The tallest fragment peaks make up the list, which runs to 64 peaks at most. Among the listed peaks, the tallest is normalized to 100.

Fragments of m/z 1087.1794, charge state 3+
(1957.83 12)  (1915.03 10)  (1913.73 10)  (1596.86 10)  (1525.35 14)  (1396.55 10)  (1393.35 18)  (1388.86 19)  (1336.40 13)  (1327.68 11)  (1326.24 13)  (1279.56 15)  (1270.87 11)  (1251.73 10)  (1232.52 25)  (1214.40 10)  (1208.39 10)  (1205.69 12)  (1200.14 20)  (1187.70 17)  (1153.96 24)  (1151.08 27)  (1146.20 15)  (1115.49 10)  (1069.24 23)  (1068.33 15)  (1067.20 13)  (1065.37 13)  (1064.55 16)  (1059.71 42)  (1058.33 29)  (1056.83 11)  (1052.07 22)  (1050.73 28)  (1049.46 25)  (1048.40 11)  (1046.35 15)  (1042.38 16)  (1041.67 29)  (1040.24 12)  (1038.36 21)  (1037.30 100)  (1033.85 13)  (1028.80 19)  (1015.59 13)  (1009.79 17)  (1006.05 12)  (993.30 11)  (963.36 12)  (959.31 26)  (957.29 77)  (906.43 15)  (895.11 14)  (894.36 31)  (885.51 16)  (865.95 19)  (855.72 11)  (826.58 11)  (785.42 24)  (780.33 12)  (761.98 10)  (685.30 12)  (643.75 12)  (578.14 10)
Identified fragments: 906.43 = y(8), 963.36 = y(9), 1064.55 = y(10), 1232.52 = y(12), 894.36 = y(18)++, 993.30 = y(20)++, 1037.30 = y(21)++, 1151.08 = y(23)++, 1208.39 = y(24)++, 1336.40 = y(27)++, 1393.35 = y(28)++, 959.31 = b(9), 1058.33 = b(10), 1187.70 = b(11), 1046.35 = y(10)-H2O, 885.51 = y(18)-H2O++, 1065.37 = y(10) iso1
Call: FDIVNGVVDVESPTPGSNEAPATGNTNATEEK (confidence 0.90)
PTMs: none
Share of listed intensity explained: 33%
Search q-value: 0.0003
Measured neutral mass: 3258.516 Da
Order not fixed by the main ion series: F1-V4, G6-V8, P13-T14, P15-A20, P21-A22, N25-K32

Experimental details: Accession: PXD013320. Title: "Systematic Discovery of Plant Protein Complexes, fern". Sample species: Ceratopteris richardii. Experimental condition: run type: fraction series; material: frond extract; extract: native extract, size exclusion chromatography. Peptides were generated by digestion with trypsin. The mass spectrometer was Orbitrap Fusion. Fragments were measured at unit resolution, so match them within 0.5 m/z.